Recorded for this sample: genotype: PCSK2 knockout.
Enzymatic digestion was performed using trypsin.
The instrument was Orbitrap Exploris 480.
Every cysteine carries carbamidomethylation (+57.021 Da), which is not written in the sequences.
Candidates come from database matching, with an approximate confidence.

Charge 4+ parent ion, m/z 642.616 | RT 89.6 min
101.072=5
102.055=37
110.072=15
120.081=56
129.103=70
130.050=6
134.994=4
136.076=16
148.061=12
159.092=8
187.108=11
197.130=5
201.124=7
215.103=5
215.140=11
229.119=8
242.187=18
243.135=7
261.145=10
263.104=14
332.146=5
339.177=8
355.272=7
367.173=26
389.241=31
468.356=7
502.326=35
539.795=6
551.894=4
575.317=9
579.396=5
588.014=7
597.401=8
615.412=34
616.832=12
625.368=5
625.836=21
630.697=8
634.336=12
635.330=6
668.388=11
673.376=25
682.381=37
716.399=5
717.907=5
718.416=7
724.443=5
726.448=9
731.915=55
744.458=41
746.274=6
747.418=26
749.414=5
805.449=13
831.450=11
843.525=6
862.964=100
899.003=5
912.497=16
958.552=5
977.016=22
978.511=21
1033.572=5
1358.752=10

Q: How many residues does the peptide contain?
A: It has 24 residues.

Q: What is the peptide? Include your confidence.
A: ATGHPGIIPPHATLVFDVELLKLE
P(correct): 99%

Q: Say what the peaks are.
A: imm E 102.055 | imm H 110.072 | imm F 120.081 | y(1)-H2O 130.050 | y(1) 148.061 | int DV-CO 187.108 | int TL-H2O 197.130 | int VE-CO 201.124 | int DV 215.103 | int TL 215.140 | int VE 229.119 | int LK 242.187 | y(2)-H2O 243.135 | y(2) 261.145 | int FD 263.104 | a(4) 339.177 | int LLK 355.272 | b(4) 367.173 | y(3) 389.241 | int LLKL 468.356 | y(4) 502.326 | b(11) 2+ 539.795 | b(12) 2+ 575.317 | y(5)-H2O 597.401 | y(5) 615.412 | b(13)-H2O 2+ 616.832 | b(13) 2+ 625.836 | b(7) 634.336 | b(14)-H2O 2+ 673.376 | b(14) 2+ 682.381 | y(6)-H2O 726.448 | b(15) 2+ 731.915 | y(6) 744.458 | b(8) 747.418 | b(16) 2+ 805.449 | y(7) 843.525 | b(17) 2+ 862.964 | b(18) 2+ 912.497 | y(8) 958.552 | b(19) 2+ 977.016 | b(20) 2+ 1033.572

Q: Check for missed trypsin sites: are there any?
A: 1, after K22.

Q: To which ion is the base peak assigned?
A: The peak at m/z 862.964 belongs to b(17) 2+, i.e. the first 17 residues (ATGHPGIIPPHATLVFD), charge 2+.

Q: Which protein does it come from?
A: Peptidyl-prolyl cis-trans isomerase FKBP1A (FKBP1A, P62942), residues 85 to 108 (shared; other genes: 1).

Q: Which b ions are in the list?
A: b4, b7, b8, b11, b12, b13, b14, b15, b16, b17, b18, b19 and b20.